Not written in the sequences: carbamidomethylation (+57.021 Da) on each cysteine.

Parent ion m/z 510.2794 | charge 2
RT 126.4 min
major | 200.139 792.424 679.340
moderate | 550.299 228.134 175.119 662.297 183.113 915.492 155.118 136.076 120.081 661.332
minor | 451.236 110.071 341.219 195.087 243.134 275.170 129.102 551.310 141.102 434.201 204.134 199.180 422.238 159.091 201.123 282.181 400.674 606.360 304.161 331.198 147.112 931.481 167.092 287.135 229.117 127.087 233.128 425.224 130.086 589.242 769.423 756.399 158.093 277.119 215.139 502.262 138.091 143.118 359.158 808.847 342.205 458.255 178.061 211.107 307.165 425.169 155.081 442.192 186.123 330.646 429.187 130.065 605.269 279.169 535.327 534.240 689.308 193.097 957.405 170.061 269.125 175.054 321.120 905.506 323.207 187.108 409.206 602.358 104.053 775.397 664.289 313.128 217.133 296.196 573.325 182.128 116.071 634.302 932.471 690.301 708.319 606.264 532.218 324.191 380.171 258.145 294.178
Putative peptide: unidentified
Observed mass: 1018.544 Da

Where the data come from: Proteins were subjected to digestion with trypsin. Which instrument? Q Exactive.